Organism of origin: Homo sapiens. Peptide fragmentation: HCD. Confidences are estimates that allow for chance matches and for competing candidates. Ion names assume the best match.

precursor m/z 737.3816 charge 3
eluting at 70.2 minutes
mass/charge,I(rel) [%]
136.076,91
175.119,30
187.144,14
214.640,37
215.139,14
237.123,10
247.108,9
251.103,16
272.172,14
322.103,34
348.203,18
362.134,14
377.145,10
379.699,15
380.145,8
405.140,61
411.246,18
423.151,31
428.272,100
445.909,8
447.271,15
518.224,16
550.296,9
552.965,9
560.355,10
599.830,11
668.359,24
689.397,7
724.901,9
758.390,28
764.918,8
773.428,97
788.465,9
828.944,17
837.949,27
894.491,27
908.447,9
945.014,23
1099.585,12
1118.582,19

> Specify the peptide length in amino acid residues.
Residue count: 18.

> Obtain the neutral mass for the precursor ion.
2209.123 Da, calculated as (m/z − 1.00728) × 3.

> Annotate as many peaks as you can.
175.119 = y1 +R, 428.272 = y3 +PR, 214.640 = y3++, 758.390 = y6 +SQD, 379.699 = y6++, 1099.585 = y9 +LLD, 550.296 = y9++, 599.830 = y10++ +V, 668.359 = y11++ +H, 724.901 = y12++ +L, 773.428 = y13++ +P, 837.949 = y14++ +E, 894.491 = y15++ +L, 945.014 = y16++ +T, 322.103 = b2 +(+43.01)-DY, 423.151 = b3 +T, 411.246 = y3-NH3, 764.918 = y13-NH3++, 828.944 = y14-H2O++, 405.140 = b3-H2O, 518.224 = b4-H2O, 187.144 = internal-TL-CO, 215.139 = internal-TL, 348.203 = internal-PLH, 447.271 = internal-PLHV, 560.355 = internal-PLHVL, 136.076 = imm. Y

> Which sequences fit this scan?
1) (+43.01)-DYTLEPLHVLLDSQDPRR [99%]

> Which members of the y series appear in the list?
y1, y3, y6, y9, y10, y11, y12, y13, y14, y15 and y16.